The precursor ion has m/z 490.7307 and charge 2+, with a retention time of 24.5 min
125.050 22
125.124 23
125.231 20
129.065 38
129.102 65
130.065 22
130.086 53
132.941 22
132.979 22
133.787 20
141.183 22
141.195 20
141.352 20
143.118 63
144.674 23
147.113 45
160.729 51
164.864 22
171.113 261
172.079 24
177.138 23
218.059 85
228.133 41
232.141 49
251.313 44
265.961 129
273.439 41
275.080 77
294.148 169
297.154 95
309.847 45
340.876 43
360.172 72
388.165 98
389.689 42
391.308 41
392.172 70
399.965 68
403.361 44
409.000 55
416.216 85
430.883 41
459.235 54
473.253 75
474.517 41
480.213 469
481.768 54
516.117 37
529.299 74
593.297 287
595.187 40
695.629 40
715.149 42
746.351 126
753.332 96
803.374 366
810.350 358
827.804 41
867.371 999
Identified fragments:
- y8, 867.371
- y4, 480.213
- y8-64, 803.374
- y7, 810.350
- y5, 593.297
- b2, 171.113
- y2, 294.148
- y7-64, 746.351
- b4, 388.165
- y6, 753.332
- y5^2, 297.154
- y4-64, 416.216
- GC(+57.02) internal, 218.059
- GGC(+57.02) internal, 275.080
- y5-64, 529.299
- a4, 360.172
- y1-18, 129.102
- a2, 143.118
- y1-17, 130.086
- y1, 147.113
- b3, 228.133
Putative peptide: LGGC(+57.02)IGEM(+15.99)K, very high
Calculated monoisotopic mass: 979.4467 Da
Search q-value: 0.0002
From protein: Probable cytosol aminopeptidase (pepA, A0A916NZ26)
Organism: Dehalococcoides mccartyi
Observed mass: 979.447 Da
Residues whose order the peaks leave open: G6-E7

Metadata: Sample from Dehalococcoides mccartyi CBDB1. The sample: strain: CBDB1; material: cells; medium: carbonate-buffered synthetic medium with acetate, hydrogen and 1,2,3-trichlorobenzene. enzyme=trypsin.